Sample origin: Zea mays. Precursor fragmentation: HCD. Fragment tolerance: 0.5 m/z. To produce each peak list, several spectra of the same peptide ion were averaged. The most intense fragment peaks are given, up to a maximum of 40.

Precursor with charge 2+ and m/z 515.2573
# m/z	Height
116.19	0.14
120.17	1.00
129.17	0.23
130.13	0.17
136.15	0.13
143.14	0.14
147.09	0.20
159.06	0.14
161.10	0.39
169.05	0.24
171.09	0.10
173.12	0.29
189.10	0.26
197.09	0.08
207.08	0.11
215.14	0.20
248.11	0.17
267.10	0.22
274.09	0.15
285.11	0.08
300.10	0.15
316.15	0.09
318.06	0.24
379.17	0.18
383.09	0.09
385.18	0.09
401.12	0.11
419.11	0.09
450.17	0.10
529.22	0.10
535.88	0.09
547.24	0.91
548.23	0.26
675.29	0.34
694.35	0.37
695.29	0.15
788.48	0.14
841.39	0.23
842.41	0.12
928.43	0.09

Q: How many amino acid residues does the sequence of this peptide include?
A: Residue count: 9.

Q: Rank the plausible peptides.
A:
1. TSFFPAMTK (confidence 0.99)

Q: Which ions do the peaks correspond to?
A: 147.09 -> y1, 248.11 -> y2, 379.17 -> y3, 450.17 -> y4, 547.24 -> y5, 274.09 -> y5^2, 694.35 -> y6, 841.39 -> y7, 928.43 -> y8, 189.10 -> b2, 129.17 -> y1-18, 529.22 -> y5-18, 171.09 -> b2-18, 318.06 -> b3-18, 161.10 -> a2, 120.17 -> immonium F, 548.23 -> y5+i, 695.29 -> y6+i, 842.41 -> y7+i

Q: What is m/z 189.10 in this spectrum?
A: m/z 189.10, ion b2, the first 2 residues (TS), charge 1+.

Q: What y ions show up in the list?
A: y1, y2, y3, y4, y5, y6, y7 and y8.

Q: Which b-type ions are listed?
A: b2.